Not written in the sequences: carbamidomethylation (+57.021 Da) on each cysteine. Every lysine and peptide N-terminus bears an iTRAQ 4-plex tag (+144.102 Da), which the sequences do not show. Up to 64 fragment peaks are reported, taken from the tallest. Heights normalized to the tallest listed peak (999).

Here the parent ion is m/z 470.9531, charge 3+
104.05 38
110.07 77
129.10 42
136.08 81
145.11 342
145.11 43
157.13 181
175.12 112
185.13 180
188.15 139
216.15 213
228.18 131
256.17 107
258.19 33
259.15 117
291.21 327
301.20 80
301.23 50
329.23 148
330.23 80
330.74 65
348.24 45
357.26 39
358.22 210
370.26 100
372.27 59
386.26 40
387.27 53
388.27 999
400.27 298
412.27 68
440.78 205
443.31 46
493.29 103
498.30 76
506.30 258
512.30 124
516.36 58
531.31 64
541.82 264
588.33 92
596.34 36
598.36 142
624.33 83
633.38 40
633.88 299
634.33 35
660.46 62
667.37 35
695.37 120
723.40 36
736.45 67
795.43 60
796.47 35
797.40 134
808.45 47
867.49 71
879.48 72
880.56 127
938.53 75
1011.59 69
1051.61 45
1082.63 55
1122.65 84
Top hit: ALAMGYKPK (secure)
Chemical formula: C57[13C]9H111N14[15N]3O14S
Intensity explained: 65%
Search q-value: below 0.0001
Protein: Trifunctional enzyme subunit beta, mitochondrial (Hadhb, Q99JY0)
Taxon: Mus musculus
Measured neutral mass: 1409.837 Da
Ion assignments: {"104.05": "imm M", "136.08": "imm Y", "145.11": "whole tag", "157.13": "internal-LA-CO", "185.13": "internal-LA", "188.15": "a1", "216.15": "b1", "291.21": "y1", "301.23": "a2", "329.23": "b2", "330.74": "y3^2+", "370.26": "y2-H2O", "372.27": "a3", "388.27": "y2", "400.27": "b3", "412.27": "y4^2+", "440.78": "y5^2+", "493.29": "internal-GYK", "506.30": "y6^2+", "512.30": "b7^2+", "531.31": "b4", "541.82": "y7^2+", "588.33": "b5", "598.36": "y8^2+", "624.33": "internal-MGYK", "660.46": "y3", "880.56": "y5", "1011.59": "y6", "1082.63": "y7"}

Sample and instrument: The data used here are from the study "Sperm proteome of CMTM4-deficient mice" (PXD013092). The origin of the sample is Mus musculus. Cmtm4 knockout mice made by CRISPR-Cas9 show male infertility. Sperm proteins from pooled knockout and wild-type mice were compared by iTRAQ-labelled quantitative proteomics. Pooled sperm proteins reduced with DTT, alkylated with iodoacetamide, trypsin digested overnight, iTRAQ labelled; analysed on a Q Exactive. Conditions of this sample: material: sperm; itraq mix: Cmtm4 knockout and wild type. The peptides result from digestion with trypsin. Mass spectrometer: Q Exactive.